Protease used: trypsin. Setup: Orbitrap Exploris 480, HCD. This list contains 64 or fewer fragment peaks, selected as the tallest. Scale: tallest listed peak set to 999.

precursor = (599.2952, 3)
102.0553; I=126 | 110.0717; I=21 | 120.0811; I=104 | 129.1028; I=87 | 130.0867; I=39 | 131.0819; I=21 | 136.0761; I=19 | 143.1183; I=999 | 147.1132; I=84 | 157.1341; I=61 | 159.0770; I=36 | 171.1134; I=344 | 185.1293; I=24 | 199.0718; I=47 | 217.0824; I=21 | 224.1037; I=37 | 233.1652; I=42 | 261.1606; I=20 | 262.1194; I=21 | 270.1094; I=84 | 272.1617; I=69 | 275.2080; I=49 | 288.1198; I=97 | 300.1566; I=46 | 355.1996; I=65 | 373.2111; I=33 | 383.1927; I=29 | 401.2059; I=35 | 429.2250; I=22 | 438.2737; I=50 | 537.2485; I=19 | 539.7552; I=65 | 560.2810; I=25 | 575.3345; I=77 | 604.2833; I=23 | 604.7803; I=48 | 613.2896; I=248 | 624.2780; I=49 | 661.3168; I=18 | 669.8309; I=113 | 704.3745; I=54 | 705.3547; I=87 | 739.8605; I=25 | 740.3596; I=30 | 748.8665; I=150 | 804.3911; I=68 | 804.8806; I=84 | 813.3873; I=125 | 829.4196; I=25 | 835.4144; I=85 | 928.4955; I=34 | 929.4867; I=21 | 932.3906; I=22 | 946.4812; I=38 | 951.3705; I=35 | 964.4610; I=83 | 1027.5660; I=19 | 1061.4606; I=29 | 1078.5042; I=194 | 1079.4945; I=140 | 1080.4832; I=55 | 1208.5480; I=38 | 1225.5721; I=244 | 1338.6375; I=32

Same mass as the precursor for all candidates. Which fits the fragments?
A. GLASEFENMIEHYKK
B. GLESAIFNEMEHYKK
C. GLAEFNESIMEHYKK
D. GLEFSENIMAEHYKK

The answer is B.

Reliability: confident, 99%
Labelled peaks: {"147.11": "y1", "275.21": "y2", "438.27": "y3", "575.33": "y4", "704.37": "y5", "835.41": "y6", "964.46": "y7", "1078.50": "y8", "539.76": "y8(2+)", "1225.57": "y9", "613.29": "y9(2+)", "669.83": "y10(2+)", "705.35": "y11(2+)", "748.87": "y12(2+)", "813.39": "y13(2+)", "171.11": "b2", "300.16": "b3", "129.10": "y1-H2O", "130.09": "y1-NH3", "1208.55": "y9-NH3", "604.28": "y9-H2O(2+)", "604.78": "y9-NH3(2+)", "661.32": "y10-NH3(2+)", "739.86": "y12-H2O(2+)", "740.36": "y12-NH3(2+)", "804.88": "y13-NH3(2+)", "143.12": "a2", "272.16": "a3", "131.08": "int(SA-CO)", "157.13": "int(AI-CO)", "159.08": "int(SA)", "185.13": "int(AI)", "199.07": "int(ES-H2O)", "217.08": "int(ES)", "233.17": "int(IF-CO)", "261.16": "int(IF)", "262.12": "int(FN)", "270.11": "int(ESA-H2O)", "288.12": "int(ESA)", "401.21": "int(LESA)", "429.23": "int(HYK)", "102.06": "E immonium", "110.07": "H immonium", "120.08": "F immonium", "136.08": "Y immonium"}